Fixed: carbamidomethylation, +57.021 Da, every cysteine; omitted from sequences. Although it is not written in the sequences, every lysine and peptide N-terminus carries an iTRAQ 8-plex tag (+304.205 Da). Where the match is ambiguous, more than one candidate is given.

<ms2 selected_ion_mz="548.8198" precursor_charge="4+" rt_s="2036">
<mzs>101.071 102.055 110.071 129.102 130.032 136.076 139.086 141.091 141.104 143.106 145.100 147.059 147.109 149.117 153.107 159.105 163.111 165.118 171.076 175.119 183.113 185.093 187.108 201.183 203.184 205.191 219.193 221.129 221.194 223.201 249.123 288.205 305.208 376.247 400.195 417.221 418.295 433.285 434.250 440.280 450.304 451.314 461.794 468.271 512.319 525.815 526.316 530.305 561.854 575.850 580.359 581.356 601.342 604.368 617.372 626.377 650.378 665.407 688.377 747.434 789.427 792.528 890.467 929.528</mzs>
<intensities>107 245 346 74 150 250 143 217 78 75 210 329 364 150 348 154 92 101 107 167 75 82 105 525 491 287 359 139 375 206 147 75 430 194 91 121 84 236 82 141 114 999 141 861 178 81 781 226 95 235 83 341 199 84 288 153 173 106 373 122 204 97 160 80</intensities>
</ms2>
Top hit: AGKGEVTFEDVK
ID confidence: 99%
Modified residues: only the fixed ones
Mass error: -5.3 ppm
Matched intensity: 27%
Cleavages seen: 8 of 11
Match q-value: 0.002
Peak identities:
y1	451.314
y3	665.407
b1	376.247
b3 2+	433.285
b4 2+	461.794
b5 2+	526.316
b6 2+	575.850
b7 2+	626.377
b7-H2O 2+	617.372
immonium E	102.055
tag ion	305.208

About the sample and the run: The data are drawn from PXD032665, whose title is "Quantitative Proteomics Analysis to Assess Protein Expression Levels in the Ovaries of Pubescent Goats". Sample from Capra hircus. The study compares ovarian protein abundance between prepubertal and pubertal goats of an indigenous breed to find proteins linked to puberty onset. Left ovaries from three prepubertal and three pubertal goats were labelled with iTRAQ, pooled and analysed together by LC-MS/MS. Sample details: strain: Anhui white goat; material: ovary; itraq mix: prepubertal and pubertal ovaries. Proteolysis: trypsin. Measurements were performed with Q Exactive HF as the instrument.